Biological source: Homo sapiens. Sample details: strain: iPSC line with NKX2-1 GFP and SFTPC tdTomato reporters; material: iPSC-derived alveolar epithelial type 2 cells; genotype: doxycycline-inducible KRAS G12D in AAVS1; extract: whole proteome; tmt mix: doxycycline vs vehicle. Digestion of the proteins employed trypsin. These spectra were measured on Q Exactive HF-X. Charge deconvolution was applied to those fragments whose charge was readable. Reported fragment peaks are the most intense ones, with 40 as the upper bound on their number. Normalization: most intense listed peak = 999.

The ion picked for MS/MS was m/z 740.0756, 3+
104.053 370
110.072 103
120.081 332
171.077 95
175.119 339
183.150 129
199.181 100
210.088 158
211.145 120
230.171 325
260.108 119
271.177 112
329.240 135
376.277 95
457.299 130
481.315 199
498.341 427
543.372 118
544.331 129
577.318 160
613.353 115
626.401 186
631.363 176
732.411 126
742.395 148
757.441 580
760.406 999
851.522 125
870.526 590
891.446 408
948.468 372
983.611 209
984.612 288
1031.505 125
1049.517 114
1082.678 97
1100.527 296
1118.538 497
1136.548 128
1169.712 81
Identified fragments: imm(M) (104.05) | y1 (175.12) | internal PI-28 (183.15) | internal PI (211.15) | whole tag (230.17) | internal MQ (260.11) | y2-17 (271.18) | b1 (329.24) | b2 (457.30) | y4-17 (481.32) | y4 (498.34) | b3 (544.33) | b4-18 (613.35) | y5 (626.40) | b4 (631.36) | a5 (732.41) | b5-18 (742.40) | y6 (757.44) | b5 (760.41) | y7 (870.53) | b6 (891.45) | b7 (948.47) | y8 (983.61) | b8-18 (1031.51) | b8 (1049.52) | y9 (1082.68) | b9-18 (1118.54) | b9 (1136.55) | y10 (1169.71)
Assignment: (tmt)-VQSSEMGTSVLIMQPILR 99%
Formula: C93[13C]4H169N24[15N]O29S2 | Precursor error: -0.6 ppm | Bond coverage: 15 of 17 | From protein: Inositol 1,4,5-trisphosphate-gated calcium channel ITPR3 (ITPR3, Q14573) | Location: 1858-1875 | Order taken from the database: P15-L17